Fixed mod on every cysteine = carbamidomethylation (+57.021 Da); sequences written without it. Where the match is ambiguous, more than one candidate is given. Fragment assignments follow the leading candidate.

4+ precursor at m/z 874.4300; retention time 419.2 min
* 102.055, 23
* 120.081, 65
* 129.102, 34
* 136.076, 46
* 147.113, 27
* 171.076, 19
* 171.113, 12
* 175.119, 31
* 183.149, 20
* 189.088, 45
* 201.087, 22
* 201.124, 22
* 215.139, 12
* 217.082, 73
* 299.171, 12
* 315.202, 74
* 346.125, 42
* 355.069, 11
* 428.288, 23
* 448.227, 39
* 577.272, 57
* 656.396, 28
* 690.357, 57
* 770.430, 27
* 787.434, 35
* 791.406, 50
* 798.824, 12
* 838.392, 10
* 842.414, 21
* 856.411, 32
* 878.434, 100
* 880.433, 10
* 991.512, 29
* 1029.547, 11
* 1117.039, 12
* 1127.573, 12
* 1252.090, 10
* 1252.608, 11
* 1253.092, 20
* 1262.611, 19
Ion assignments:
102.055,E immonium
136.076,Y immonium
171.113,int(VA)
175.119,y1
189.088,a2
201.087,int(AE)
201.124,int(LS)
215.139,int(TL)
217.082,b2
346.125,b3
448.227,y3
577.272,y4
690.357,y5
791.406,y6
878.434,y7
991.512,y8
1117.039,b19(2+)
1252.608,b22(2+)
Sequence: SEEYAEQLHVQ(deam)LADKDLYVAEALSTLESWR
Match confidence: low
Other candidates: SEEYAEQ(deam)LHVQLADKDLYVAEALSTLESWR - low
The fragments leave the site open.
Measured neutral mass: 3493.691 Da

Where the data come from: Sample source (organism): Homo sapiens. The protein sample was treated with trypsin for digestion. Precursors were fragmented using HCD.